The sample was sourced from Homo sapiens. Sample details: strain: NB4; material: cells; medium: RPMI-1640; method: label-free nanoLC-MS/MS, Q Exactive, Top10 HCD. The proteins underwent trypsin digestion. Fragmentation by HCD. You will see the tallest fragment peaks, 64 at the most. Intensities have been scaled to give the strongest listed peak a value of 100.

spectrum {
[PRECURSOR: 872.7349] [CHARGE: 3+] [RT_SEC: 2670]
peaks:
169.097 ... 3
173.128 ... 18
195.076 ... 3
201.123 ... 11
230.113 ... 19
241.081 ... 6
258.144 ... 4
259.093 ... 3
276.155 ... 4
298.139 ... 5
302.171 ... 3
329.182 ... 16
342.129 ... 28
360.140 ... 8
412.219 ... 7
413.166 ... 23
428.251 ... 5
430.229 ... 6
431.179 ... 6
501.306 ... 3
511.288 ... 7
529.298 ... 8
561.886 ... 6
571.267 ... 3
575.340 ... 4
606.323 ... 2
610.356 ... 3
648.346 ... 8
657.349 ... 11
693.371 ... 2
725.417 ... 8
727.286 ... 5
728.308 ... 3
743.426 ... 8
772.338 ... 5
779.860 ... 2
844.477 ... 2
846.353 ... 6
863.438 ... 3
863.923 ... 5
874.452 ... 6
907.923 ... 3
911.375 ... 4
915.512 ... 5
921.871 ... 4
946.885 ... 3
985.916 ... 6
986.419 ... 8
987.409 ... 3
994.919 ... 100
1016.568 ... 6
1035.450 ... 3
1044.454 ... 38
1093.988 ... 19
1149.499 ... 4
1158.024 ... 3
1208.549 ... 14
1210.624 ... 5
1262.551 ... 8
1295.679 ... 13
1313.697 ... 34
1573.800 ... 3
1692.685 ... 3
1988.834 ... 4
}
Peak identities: 276.155 is y2 +EK; 1262.551 is y10; 846.353 is y14²⁺; 1988.834 is y17 +PAE; 994.919 is y17²⁺; 1044.454 is y18²⁺ +V; 1093.988 is y19²⁺ +V; 1158.024 is y20²⁺ +Q; 1208.549 is y21²⁺ +T; 201.123 is b2 +TV; 302.171 is b3 +T; 430.229 is b4 +Q; 529.298 is b5 +V; 725.417 is b7 +VP; 258.144 is y2-H2O; 985.916 is y17-H2O²⁺; 1035.450 is y18-H2O²⁺; 1149.499 is y20-NH3²⁺; 412.219 is b4-H2O; 511.288 is b5-H2O; 610.356 is b6-H2O; 173.128 is a2; 501.306 is a5; 169.097 is int PA; 230.113 is int TQ; 241.081 is int EE-H2O; 259.093 is int EE; 298.139 is int PAE; 329.182 is int VTQ; 428.251 is int VTQV; 986.419 is y17-H2O²⁺ 13C
Putative IDs: {"TVTQVVPAEGQEN(deam)GQREEEEEEK": "likely, 75%", "TVTQVVPAEGQ(deam)ENGQREEEEEEK": "unlikely, 10%"}
Too few site-determining ions to place the modification firmly.
Taxon: Homo sapiens; Measured neutral mass: 2615.183 Da